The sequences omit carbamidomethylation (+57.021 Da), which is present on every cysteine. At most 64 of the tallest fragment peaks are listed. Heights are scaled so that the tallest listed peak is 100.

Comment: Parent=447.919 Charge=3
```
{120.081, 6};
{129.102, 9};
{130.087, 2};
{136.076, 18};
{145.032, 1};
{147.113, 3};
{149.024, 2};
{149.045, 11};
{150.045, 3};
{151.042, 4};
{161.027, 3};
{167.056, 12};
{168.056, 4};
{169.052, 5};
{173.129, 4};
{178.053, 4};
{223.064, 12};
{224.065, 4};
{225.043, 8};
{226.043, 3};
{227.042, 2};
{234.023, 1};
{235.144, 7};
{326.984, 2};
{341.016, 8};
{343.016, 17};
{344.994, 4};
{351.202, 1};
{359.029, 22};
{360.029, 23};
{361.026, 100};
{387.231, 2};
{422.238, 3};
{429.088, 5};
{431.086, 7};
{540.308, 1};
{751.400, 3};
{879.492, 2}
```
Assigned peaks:
y(1): 147.113
y(3): 351.202
y(4): 422.238
y(7): 751.400
y(8): 879.492
y(10)^2: 540.308
y(1)-H2O: 129.102
y(1)-NH3: 130.087
a(2): 235.144
imm(F): 120.081
imm(Y): 136.076
Proposed sequence: YVSLKDTIAGFK (good, 90%)
PTMs: none
Theoretical neutral mass: 1340.7340 Da
Cleavages seen: 6 of 11
Precursor neutral mass: 1340.735 Da
Stretches of unproven order: Y1-V2, S3-L4, D6-I8, G10-F11

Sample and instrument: For digestion, trypsin was used. The instrument used was Orbitrap Fusion. Where isotope peaks gave a fragment's charge, it was converted to its singly charged m/z.